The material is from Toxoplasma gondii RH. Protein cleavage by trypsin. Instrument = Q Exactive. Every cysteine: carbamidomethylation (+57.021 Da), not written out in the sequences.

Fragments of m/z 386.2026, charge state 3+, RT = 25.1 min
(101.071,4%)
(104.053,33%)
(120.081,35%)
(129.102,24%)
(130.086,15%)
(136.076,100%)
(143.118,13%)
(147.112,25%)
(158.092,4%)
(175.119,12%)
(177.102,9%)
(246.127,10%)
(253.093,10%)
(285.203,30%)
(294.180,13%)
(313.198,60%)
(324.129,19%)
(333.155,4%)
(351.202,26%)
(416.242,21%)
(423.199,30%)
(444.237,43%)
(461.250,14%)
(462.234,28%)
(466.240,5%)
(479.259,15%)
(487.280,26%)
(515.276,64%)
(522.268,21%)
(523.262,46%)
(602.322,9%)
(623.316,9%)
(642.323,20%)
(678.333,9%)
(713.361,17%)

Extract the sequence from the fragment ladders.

A precursor at m/z 386.2026 with charge 3+ means a neutral mass of 1155.586 Da.

Beginning at water plus a proton (19.018), read the y ions from the C-terminus:
y1 147.112: +128.094 = K
y2 294.180: +147.068 = F
y3 351.202: +57.022 = G
y4 479.259: +128.057 = Q
y5 642.323: +163.064 = Y
y6 713.361: +71.038 = A
Last y ion to MH+: 443.23 = a stretch of undetermined residues

From the N-terminus, the b series, with one proton (1.007) as its origin:
b? 313.198: +312.191 = possibly R + R
b? 444.237: +131.039 = M
b? 515.276: +71.039 = A
b? 678.333: +163.057 = Y

These singly charged ions give only part of the sequence: <gap 312.191>MAYQGFK.

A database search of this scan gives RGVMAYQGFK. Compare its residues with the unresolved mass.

312.191 = RGV (calculated 312.191)
Calculated mass 1155.586 Da; observed 1155.586 Da.

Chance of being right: 99%
Fragment matches: 136.076 = immonium Y, 515.276 = b5, 313.198 = b3, 444.237 = b4, 120.081 = immonium F, 104.053 = immonium M, 285.203 = a3, 462.234 = y4-17, 487.280 = a5, 351.202 = y3, 147.112 = y1, 129.102 = y1-18, 416.242 = a4, 642.323 = y5, 713.361 = y6, 479.259 = y4, 130.086 = y1-17, 461.250 = y4-18, 294.180 = y2, 678.333 = b6, 101.071 = immonium Q, 333.155 = int(QGF)